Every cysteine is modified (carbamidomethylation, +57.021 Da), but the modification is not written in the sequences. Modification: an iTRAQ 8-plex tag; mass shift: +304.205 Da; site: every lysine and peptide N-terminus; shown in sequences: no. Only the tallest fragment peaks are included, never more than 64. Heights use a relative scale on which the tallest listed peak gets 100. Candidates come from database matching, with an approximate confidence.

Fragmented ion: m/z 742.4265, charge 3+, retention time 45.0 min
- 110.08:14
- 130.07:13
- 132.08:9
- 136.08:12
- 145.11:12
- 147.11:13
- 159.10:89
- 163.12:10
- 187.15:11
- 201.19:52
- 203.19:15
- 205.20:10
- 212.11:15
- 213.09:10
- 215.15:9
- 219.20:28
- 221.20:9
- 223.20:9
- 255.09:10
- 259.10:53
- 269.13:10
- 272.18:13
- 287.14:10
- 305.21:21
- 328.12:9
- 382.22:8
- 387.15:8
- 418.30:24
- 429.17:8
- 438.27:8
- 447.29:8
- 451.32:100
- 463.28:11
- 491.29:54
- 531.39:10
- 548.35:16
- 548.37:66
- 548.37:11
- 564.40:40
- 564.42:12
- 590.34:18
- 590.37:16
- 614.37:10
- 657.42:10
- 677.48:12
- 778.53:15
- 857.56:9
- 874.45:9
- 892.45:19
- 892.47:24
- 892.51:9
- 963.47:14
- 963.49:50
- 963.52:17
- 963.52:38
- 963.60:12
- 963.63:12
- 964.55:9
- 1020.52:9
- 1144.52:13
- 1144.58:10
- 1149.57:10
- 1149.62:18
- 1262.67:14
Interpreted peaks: 451.32 y1, 564.40 y2, 677.48 y3, 778.53 y4, 963.60 y6, 491.29 b1, 590.37 b2, 892.47 b5, 963.52 b6, 1149.62 b7, 1262.67 b8, 305.21 cleaved tag
Possible sequences:
- WVTSNAWIGQTLLK - confident
PTMs: only the fixed ones | Explained intensity: 28% | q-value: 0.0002 | Order not shown by the fragments: T3-N5, G9-Q10

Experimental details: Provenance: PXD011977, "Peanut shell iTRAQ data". The sample was obtained from Arachis hypogaea. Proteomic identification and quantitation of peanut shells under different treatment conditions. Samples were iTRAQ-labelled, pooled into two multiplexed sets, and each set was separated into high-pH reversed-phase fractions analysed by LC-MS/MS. Conditions of this sample: run type: fraction series; material: shell; extract: high-pH reversed-phase peptide fraction; itraq channels: mixed treatment conditions. Digestion was done with trypsin. The mass spectrometer used for acquisition was TripleTOF 5600.